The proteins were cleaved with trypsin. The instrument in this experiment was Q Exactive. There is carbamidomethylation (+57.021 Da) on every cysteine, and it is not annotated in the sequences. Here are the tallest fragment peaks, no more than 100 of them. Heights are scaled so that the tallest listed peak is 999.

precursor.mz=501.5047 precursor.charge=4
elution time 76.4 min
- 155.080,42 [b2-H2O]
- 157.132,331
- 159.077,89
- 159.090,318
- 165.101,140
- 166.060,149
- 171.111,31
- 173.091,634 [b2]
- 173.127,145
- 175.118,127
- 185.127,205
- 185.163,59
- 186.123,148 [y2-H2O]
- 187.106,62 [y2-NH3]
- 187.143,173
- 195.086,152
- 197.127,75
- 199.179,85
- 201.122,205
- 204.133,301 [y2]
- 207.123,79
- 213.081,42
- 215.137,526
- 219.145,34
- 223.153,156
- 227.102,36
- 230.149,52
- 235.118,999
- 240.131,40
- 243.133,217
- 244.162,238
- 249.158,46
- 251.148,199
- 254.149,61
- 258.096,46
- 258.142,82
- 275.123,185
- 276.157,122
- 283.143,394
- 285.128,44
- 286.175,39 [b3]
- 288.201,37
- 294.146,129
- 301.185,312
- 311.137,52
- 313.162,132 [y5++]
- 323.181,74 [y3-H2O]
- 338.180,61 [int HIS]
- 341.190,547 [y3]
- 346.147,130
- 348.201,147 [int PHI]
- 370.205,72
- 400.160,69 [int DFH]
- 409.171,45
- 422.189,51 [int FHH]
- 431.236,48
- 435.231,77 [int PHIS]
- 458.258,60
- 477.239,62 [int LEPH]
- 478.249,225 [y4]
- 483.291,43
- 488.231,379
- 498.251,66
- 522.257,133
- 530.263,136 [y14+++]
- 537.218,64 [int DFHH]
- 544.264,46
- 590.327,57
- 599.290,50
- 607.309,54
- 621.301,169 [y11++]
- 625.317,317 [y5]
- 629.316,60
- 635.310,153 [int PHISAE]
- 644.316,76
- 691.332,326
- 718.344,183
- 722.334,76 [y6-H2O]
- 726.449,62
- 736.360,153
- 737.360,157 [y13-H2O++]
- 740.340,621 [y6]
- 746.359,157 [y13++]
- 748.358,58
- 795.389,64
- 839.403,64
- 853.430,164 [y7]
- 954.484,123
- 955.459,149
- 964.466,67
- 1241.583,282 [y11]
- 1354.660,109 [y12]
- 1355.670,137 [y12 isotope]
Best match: TALEPHISAETLDFHHGK 99%
Modifications: none; Molecular formula: C89H135N25O28; Calculated mass: 2001.9908 Da; Mass error: -0.6 ppm; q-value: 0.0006; Residues whose order the peaks leave open: T1-A2, S8-T11, G17-K18